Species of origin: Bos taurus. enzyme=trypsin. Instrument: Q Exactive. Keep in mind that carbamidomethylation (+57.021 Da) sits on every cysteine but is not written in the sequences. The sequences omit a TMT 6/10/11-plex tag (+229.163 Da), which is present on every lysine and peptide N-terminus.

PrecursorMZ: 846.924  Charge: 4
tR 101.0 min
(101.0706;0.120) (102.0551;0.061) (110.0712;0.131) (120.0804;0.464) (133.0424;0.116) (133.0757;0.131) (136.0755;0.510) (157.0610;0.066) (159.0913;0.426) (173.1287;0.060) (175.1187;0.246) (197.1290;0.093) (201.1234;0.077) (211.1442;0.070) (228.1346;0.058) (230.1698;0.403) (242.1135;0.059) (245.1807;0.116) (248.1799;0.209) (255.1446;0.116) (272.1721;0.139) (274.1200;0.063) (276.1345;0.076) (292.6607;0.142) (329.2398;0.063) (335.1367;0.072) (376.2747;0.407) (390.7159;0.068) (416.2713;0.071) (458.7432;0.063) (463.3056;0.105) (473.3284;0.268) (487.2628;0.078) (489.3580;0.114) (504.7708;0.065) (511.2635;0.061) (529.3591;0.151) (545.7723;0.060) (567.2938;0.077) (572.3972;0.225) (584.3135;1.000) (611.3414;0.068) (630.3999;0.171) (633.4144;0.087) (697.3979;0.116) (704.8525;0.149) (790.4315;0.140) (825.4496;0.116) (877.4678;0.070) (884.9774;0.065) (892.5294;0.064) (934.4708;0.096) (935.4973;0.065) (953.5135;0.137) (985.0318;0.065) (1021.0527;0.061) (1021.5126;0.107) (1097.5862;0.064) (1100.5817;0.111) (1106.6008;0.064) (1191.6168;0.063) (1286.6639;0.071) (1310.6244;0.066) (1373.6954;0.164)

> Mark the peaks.
101.0706 is imm. Q, 120.0804 is imm. F, 133.0424 is imm. C(cam), 136.0755 is imm. Y, 159.0913 is imm. W, 173.1287 is int. SI-CO, 175.1187 is y1+, 201.1234 is int. SI, 211.1442 is int. IP, 228.1346 is int. GLG, 230.1698 is tag ion, 242.1135 is int. PGS, 255.1446 is y2-NH3+, 272.1721 is y2+, 274.1200 is int. SW, 276.1345 is int. FQ, 292.6607 is y6++, 329.2398 is b1+, 335.1367 is int. GNY, 416.2713 is b2+, 487.2628 is y5+, 529.3591 is b3+, 567.2938 is y6-NH3+, 584.3135 is y6+, 630.3999 is b4+, 697.3979 is y7+, 790.4315 is b5+, 825.4496 is y8+, 877.4678 is b6+, 934.4708 is b7+, 935.4973 is y9-H2O+, 953.5135 is y9+, 1021.5126 is b8+, 1100.5817 is y10+, 1286.6639 is y11+, 1373.6954 is y12+

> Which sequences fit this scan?
VSITCSGSSSNVGLGNYVSWFQQIPGSAPR
Assignment confidence: very strong
Alternative assignments: none

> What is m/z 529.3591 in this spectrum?
m/z 529.3591 = b3+; the first 3 residues (VSI), charge 1+.

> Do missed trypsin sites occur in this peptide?
No missed cleavages.

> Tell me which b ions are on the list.
b1, b2, b3, b4, b5, b6, b7 and b8.

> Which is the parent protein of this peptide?
Ig-like domain-containing protein (G5E604), residues 18 to 47.